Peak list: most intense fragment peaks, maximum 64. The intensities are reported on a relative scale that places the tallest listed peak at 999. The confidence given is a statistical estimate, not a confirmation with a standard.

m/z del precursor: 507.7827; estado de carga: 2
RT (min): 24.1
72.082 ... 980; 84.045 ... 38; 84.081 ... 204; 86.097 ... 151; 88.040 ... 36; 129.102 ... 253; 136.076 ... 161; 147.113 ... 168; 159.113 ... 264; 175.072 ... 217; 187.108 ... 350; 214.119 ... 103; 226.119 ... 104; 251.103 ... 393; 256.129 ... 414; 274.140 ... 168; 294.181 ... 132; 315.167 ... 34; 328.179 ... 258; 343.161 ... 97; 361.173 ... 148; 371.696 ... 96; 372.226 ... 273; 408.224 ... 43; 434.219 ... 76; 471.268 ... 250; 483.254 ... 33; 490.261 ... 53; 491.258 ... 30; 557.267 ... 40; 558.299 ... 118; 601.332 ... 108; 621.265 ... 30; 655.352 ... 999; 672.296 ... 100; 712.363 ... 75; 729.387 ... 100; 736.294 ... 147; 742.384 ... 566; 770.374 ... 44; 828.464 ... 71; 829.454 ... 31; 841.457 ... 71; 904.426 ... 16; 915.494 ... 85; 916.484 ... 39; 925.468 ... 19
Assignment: VSVQTQPQK, 99%
Mods: none
Monoisotopic mass: 1013.5506 Da
Matched intensity: 37%
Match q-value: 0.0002
Protein match: BRCA1-associated RING domain protein 1 (Bard1, O70445)
Protein positions: 153-161
Protein's organism: Mus musculus
Measured neutral mass: 1013.551 Da
Order not shown by the fragments: T5-Q6, P7-Q8
Annotation: imm V 72.08; imm Q-17 84.05; imm K-17 84.08; y1-18 129.10; y1 147.11; a2 159.11; b2 187.11; int. SVQ 315.17; y3 372.23; y4-17 483.25; y5 601.33; y6-17 712.36; y6 729.39; y7 828.46; y8 915.49
Looks chimeric with: SSVSPSPAAGR (2+), giving b2 175.07; b3 274.14; b4 361.17; y5 471.27; y6 558.30; y7 655.35; y8 742.38; y9 841.46

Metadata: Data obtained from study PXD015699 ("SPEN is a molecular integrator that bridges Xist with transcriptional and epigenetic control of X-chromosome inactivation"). Sample organism: Mus musculus. Experimental condition: material: nuclear extract; extract: GFP-trap immunoprecipitate. Enzymatic digestion was performed using trypsin. Acquisition: HCD on Q Exactive HF-X.